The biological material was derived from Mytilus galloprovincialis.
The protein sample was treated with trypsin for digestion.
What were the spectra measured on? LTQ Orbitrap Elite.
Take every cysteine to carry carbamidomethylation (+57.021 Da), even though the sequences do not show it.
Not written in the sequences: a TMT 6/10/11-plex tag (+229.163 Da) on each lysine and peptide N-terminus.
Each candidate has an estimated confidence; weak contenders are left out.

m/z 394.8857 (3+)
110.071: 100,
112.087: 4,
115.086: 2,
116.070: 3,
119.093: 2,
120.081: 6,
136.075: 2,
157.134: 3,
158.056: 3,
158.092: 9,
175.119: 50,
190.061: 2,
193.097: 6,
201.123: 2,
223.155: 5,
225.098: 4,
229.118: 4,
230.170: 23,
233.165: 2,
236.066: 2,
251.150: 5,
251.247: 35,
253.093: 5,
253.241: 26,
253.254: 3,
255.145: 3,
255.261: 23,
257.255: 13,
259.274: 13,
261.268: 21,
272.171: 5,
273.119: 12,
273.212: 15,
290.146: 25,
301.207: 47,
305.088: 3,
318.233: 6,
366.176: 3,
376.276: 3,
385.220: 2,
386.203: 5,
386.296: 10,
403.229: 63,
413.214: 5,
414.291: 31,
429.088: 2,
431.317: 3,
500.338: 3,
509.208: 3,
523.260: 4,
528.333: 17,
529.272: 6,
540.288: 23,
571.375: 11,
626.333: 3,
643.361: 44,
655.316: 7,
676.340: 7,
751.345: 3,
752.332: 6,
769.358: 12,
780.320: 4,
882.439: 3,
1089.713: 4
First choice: AINDHLDR
Estimated probability: 99%
Precursor mass error: -0.3 ppm
Matched intensity: 70%
Backbone bonds with an ion: 7 of 7
Measured neutral mass: 1181.635 Da
Peak labels: 175.119 = y1 +R, 290.146 = y2 +D, 403.229 = y3 +L, 540.288 = y4 +H, 655.316 = y5 +D, 769.358 = y6 +N, 882.439 = y7 +I, 301.207 = b1 +A, 414.291 = b2 +I, 528.333 = b3 +N, 643.361 = b4 +D, 158.092 = y1-NH3, 273.119 = y2-NH3, 385.220 = y3-H2O, 386.203 = y3-NH3, 523.260 = y4-NH3, 751.345 = y6-H2O, 752.332 = y6-NH3, 626.333 = b4-NH3, 273.212 = a1, 386.296 = a2, 500.338 = a3, 201.123 = internal LD-CO, 223.155 = internal HL-CO, 225.098 = internal DH-CO, 229.118 = internal LD, 251.150 = internal HL, 253.093 = internal DH, 366.176 = internal DHL, 110.071 = immonium H, 112.087 = immonium R-NH3, 230.170 = cleaved tag